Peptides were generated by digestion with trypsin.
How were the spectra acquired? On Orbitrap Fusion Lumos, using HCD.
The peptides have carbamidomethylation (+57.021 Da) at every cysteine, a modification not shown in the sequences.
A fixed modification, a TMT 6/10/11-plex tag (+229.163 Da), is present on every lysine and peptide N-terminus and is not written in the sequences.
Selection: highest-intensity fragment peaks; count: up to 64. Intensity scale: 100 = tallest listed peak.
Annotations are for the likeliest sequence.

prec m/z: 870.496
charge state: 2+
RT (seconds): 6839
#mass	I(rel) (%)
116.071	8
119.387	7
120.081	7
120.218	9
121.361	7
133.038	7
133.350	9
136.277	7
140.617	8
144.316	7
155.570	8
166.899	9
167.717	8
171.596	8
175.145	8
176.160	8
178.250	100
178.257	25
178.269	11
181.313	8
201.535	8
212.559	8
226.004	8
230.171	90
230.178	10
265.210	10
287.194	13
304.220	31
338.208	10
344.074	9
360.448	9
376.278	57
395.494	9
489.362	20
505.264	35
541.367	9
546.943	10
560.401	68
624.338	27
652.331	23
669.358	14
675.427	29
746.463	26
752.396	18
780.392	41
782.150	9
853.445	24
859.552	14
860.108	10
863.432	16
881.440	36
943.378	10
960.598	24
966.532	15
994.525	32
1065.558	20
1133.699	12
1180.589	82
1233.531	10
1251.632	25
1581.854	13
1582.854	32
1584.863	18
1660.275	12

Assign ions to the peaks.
{"y1 +K": 376.278, "y2 +L": 489.362, "y3 +A": 560.401, "y4 +D": 675.427, "y5 +A": 746.463, "y6 +I": 859.552, "y7 +T": 960.598, "b1 +G": 287.194, "b2 +W(+31.99)": 505.264, "b3 +F": 652.331, "b4 +Q": 780.392, "b5 +T": 881.440, "b6 +I": 994.525, "b7 +A": 1065.558, "b8 +D": 1180.589, "b9 +A": 1251.632, "b5-H2O": 863.432, "a3": 624.338, "a4": 752.396, "a5": 853.445, "a6": 966.532, "F immonium": 120.081, "intact tag": 230.171}

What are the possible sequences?
GW(+31.99)FQTIADALK (prob. 90%)